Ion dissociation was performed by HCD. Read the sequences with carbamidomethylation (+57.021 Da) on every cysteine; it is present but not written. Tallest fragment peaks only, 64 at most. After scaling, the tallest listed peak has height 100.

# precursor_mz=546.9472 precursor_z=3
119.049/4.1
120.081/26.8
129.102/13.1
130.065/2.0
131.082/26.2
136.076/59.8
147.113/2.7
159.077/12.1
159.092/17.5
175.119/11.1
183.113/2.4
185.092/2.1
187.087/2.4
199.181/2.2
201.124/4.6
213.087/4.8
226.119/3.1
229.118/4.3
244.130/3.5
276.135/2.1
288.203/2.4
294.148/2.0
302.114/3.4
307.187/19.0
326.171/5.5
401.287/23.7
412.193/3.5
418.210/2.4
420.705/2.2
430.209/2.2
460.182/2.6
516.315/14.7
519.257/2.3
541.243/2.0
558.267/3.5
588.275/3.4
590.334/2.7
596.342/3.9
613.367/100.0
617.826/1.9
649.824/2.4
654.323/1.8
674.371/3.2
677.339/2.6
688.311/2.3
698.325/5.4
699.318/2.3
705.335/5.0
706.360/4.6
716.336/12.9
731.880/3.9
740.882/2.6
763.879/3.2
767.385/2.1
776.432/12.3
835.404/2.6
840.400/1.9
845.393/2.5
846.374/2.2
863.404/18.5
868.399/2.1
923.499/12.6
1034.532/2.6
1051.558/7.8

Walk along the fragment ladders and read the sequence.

At charge 3+, a precursor m/z of 546.9472 gives a neutral mass of 1637.820 Da.

Stepping through the y ions from the C-terminus, beginning from water plus a proton (19.018):
y1 175.119: +156.101 = R
y2 288.203: +113.084 = L/I
y3 401.287: +113.084 = L/I
y4 516.315: +115.028 = D
y5 613.367: +97.052 = P
y6 776.432: +163.065 = Y
y7 923.499: +147.067 = F
y8 1051.558: +128.059 = Q
Subtracting the last y ion from MH+: 587.27 = residues not identified by this step

Beginning at a proton (1.007), read the b ions from the N-terminus:
b2 159.077: +158.070 = tentatively A + S, or G + T, order unknown
b4 460.182: +301.105 = tentatively D + W, order unknown
b5 588.275: +128.093 = K
b6 716.336: +128.061 = Q
b7 863.404: +147.068 = F

Result: <gap 158.070><gap 301.105>KQFYPDLLR, incomplete where a mass is shown. L is written for L/I.

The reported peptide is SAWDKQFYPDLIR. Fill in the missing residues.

SA weighs 158.069, for the gap of 158.070.
WD weighs 301.106, for the gap of 301.105.
Its calculated mass is 1637.820 Da, and the precursor gives 1637.820.

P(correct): 0.99
Peaks accounted for: Imm-F = 120.081, a2 = 131.082, Imm-Y = 136.076, b2 = 159.077, Imm-W = 159.092, y1 = 175.119, internal PD-CO = 185.092, internal DL-CO = 201.124, internal PD = 213.087, internal DL = 229.118, internal DK = 244.130, internal QF = 276.135, y2 = 288.203, internal WD = 302.114, y5++ = 307.187, internal PDL = 326.171, y3 = 401.287, internal WDK = 430.209, b4 = 460.182, y4 = 516.315, internal DKQF = 519.257, internal WDKQ = 558.267, b5 = 588.275, y9++ = 590.334, y5-NH3 = 596.342, y5 = 613.367, b6-H2O = 698.325, b6 = 716.336, y11-H2O++ = 731.880, y11++ = 740.882, y6 = 776.432, a7 = 835.404, b7-H2O = 845.393, b7-NH3 = 846.374, b7 = 863.404, y7 = 923.499, y8-NH3 = 1034.532, y8 = 1051.558